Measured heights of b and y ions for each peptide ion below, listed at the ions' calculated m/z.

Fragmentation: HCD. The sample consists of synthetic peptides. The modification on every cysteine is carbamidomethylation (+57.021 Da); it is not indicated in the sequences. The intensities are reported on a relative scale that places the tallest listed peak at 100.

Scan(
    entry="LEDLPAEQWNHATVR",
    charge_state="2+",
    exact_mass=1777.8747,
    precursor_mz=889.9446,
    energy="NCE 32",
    mzs=[175.119,243.134,274.187,358.161,375.235,446.272,471.245,506.260,570.781,583.331,606.299,654.826,697.374,711.368,768.881,883.453,1011.512,1082.515,1140.554,1211.592,1308.644,1404.654,1421.728,1536.755],
    intensities=[11,18,3,80,8,10,3,2,5,13,6,74,15,14,3,21,20,1,12,17,100,2,2,6],
    label=["y1","b2","y2","b3","y3","y4","b4","y8^2","y9^2","y5","y10^2","y11^2","y6","y12^2","y13^2","y7","y8","b9","y9","y10","y11","b12","y12","y13"]
)

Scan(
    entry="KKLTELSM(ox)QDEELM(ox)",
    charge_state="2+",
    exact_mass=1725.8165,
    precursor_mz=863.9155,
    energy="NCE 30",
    mzs=[166.053,257.197,279.137,370.281,471.329,595.808,600.372,660.329,713.456,724.851,781.393,947.523,1075.582,1190.609,1319.651,1448.694],
    intensities=[100,10,76,9,6,14,12,19,28,41,24,7,6,12,5,10],
    label=["y1","b2","y2","b3","b4","b10^2","b5","b11^2","b6","b12^2","b13^2","b8","b9","b10","b11","b12"]
)

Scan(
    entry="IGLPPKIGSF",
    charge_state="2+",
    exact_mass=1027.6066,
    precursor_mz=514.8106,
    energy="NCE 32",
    mzs=[166.086,171.113,253.118,284.197,324.689,373.216,423.224,551.319,606.397,648.372,745.424,858.508,915.530],
    intensities=[7,16,2,5,2,60,1,4,1,36,100,2,6],
    label=["y1","b2","y2","b3","y6^2","y7^2","y4","y5","b6","y6","y7","y8","y9"]
)

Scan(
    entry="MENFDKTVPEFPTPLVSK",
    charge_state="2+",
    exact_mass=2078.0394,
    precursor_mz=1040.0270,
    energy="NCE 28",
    mzs=[234.145,333.213,375.133,543.350,637.229,721.916,741.451,765.324,866.371,888.519,909.985,965.440,1114.614,1213.683,1314.730,1338.604,1442.825,1536.704],
    intensities=[12,8,8,28,16,4,20,8,16,12,12,56,100,12,16,8,4,4],
    label=["y2","y3","b3","y5","b5","y13^2","y7","b6","b7","y8","y16^2","b8","y10","y11","y12","b11","y13","b13"]
)

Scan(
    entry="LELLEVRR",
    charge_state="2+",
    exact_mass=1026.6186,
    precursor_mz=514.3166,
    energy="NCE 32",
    mzs=[175.119,243.134,331.220,356.218,393.253,430.288,559.331,672.415,785.499,853.514],
    intensities=[100,52,6,20,47,6,11,12,11,16],
    label=["y1","b2","y2","b3","y6^2","y3","y4","y5","y6","b7"]
)

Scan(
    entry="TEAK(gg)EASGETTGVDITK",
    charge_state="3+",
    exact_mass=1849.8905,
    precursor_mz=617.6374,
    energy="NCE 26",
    mzs=[147.113,231.098,248.160,302.135,361.245,367.208,372.680,416.196,417.732,444.707,476.271,509.228,544.273,554.280,559.752,575.340,632.361,673.315,733.409,744.352,775.389,810.907,831.384,834.457,875.429,888.406,963.499,1017.448,1020.521,1107.553,1118.496,1178.590,1307.633],
    intensities=[10,73,15,11,6,14,5,3,12,4,18,16,10,3,11,13,96,9,79,15,24,100,13,70,8,16,9,23,21,15,5,9,10],
    label=["y1","b2","y2","b3","y3","y7^2","b6^2","b7^2","y8^2","b8^2","y4","b9^2","b4","y11^2","b10^2","y5","y6","b5","y7","b6","y14^2","y15^2","b7","y8","y16^2","b8","y9","b9","y10","y11","b10","y12","y13"]
)

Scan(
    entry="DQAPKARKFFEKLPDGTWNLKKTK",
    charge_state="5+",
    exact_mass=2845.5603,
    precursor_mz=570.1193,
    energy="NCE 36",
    mzs=[147.113,244.093,248.160,252.679,309.221,315.130,366.242,376.255,429.907,448.259,459.282,482.933,504.350,509.806,510.300,520.628,521.793,538.317,553.314,591.321,595.327,595.830,617.434,644.356,659.849,700.898,723.896,731.477,764.946,769.771,780.438,812.469,829.467,917.557,1042.579,1075.626,1190.653],
    intensities=[18,100,28,1,3,13,3,21,45,2,7,3,18,3,3,11,2,33,2,2,4,26,10,74,8,6,17,11,3,1,9,2,2,6,1,5,3],
    label=["y1","b2","y2","y4^2","y5^2","b3","y6^2","y3","y11^3","b8^2","y7^2","b12^3","y4","y8^2","y13^3","b13^3","b9^2","y9^2","y14^3","b15^3","b10^2","y10^2","y5","y11^2","b11^2","y12^2","b12^2","y6","y13^2","y19^3","b13^2","y20^3","y14^2","y7","b9","y9","y10"]
)

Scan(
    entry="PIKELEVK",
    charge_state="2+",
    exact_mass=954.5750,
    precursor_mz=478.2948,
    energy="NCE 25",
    mzs=[147.113,211.144,246.181,373.226,429.768,488.308,617.350,710.408,745.445,809.477,858.529],
    intensities=[12,31,38,6,6,6,19,31,100,12,25],
    label=["y1","b2","y2","y6^2","y7^2","y4","y5","b6","y6","b7","y7"]
)

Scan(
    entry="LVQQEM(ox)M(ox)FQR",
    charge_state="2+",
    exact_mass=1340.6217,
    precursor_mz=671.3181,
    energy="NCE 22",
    mzs=[175.119,213.160,303.178,341.218,437.183,450.246,469.277,501.213,565.242,597.281,598.320,614.776,744.317,873.359,892.390,1001.418,1039.459,1129.476,1167.517],
    intensities=[12,17,7,20,1,7,6,2,100,8,8,12,14,17,2,26,2,16,4],
    label=["y1","b2","y2","b3","y6^2","y3","b4","y7^2","y8^2","y4","b5","y9^2","y5","y6","b7","y7","b8","y8","b9"]
)

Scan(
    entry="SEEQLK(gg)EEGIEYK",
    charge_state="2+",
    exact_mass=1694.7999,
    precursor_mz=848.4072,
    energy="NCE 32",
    mzs=[147.113,217.082,310.176,346.124,439.219,474.183,552.303,555.277,587.267,609.324,611.819,675.849,738.367,740.370,829.405,867.409,958.448,1087.490,1109.547,1144.512,1222.631,1350.690,1386.638,1479.733],
    intensities=[28,62,66,35,35,38,10,5,24,50,11,3,41,4,10,88,3,5,100,2,55,13,4,8],
    label=["y1","b2","y2","b3","y3","b4","y4","y8^2","b5","y5","y9^2","y10^2","y6","y11^2","b6","y7","b7","b8","y8","b9","y9","y10","b11","y11"]
)

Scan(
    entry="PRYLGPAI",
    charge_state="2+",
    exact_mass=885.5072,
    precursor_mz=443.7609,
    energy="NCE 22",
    mzs=[132.102,203.139,254.161,294.169,300.192,342.695,357.213,378.214,417.224,530.309,587.330,633.361,755.420,789.462],
    intensities=[41,2,4,5,16,58,13,83,3,22,71,2,100,3],
    label=["y1","y2","b2","b5^2","y3","b6^2","y4","b7^2","b3","b4","b5","y6","b7","y7"]
)